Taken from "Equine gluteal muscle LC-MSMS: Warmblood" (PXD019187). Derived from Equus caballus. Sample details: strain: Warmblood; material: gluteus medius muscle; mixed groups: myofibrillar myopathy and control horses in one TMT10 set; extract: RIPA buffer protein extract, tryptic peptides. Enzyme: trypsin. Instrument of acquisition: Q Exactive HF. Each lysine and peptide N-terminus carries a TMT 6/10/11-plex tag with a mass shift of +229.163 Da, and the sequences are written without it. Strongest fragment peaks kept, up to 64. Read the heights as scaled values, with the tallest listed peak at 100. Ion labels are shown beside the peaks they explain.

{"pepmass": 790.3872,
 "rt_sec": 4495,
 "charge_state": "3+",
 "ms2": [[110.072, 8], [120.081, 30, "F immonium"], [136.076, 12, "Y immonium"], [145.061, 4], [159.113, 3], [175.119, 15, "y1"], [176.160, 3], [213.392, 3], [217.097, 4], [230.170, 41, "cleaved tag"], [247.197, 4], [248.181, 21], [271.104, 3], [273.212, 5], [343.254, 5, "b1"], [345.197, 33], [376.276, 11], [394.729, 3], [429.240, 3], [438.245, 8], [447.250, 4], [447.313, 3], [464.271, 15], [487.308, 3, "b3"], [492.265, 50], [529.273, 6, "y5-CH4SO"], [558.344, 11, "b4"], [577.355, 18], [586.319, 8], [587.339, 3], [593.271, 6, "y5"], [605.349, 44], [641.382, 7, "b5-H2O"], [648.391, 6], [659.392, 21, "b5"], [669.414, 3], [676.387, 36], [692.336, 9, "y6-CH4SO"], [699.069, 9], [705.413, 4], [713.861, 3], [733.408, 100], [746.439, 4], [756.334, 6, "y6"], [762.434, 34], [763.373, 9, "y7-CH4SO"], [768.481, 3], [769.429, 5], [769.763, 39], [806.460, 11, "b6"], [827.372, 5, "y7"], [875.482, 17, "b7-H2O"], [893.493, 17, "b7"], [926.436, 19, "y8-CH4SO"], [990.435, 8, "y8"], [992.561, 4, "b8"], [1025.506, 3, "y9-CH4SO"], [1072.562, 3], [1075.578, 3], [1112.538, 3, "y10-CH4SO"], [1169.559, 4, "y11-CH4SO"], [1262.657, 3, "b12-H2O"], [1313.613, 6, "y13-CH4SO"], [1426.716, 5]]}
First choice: ISGATFSVGSGSVYAYGVM(ox)DR
Match probability: 99%
Elemental formula: C101[13C]4H162N25[15N]O34S
Theoretical neutral mass: 2368.1572 Da
Precursor mass error: -7.4 ppm
Cleavages seen: 12 of 20
Species: Equus caballus
Observed mass: 2368.140 Da